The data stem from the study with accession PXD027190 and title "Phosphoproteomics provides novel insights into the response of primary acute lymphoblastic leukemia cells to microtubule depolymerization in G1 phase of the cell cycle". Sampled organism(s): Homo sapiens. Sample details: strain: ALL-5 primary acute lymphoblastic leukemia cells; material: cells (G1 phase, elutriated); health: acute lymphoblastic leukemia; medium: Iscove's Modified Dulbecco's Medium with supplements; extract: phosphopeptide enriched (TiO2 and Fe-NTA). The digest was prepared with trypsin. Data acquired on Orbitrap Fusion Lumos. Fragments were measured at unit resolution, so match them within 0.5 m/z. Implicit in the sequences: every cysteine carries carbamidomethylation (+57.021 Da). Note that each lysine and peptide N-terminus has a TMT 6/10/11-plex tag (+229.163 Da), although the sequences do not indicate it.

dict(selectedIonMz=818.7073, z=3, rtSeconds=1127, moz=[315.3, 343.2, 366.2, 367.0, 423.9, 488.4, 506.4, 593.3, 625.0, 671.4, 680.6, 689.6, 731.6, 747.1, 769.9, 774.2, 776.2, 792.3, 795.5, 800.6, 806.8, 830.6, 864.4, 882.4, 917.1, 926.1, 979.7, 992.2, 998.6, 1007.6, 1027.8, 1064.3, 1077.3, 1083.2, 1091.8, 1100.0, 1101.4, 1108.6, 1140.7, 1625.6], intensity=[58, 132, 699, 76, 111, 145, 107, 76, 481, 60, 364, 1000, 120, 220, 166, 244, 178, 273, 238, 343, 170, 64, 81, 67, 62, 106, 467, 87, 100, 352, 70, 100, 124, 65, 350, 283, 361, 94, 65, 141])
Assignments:
731.6  y4
366.2  y4^2+
423.9  y5^2+
625.0  y9^2+
689.6  y10^2+
747.1  y11^2+
830.6  y12^2+
343.2  b1
506.4  b2
593.3  b3
680.6  b4
795.5  b5
1140.7  b16^2+
882.4  y14-98^2+
926.1  y15-98^2+
1007.6  y16-98^2+
864.4  b6-98
979.7  b7-98
1108.6  b8-98
992.2  b14-98^2+
1027.8  b15-98^2+
1091.8  b16-98^2+
315.3  a1
488.4  b2-18 or y6^2+
Potential peptides:
1) IYSSDS[+79.9663]DEGSEEDKAQR 90%
2) IYSS[+79.9663]DSDEGSEEDKAQR 5%
The peaks do not settle the modification site.
Molecular formula: C92[13C]8H159N24[15N]2O43P
Calculated monoisotopic mass: 2453.1001 Da
Precursor error: -0.0 ppm
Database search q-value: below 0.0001
Protein's organism: Homo sapiens
Order taken from the database: G9-E12, K14-Q16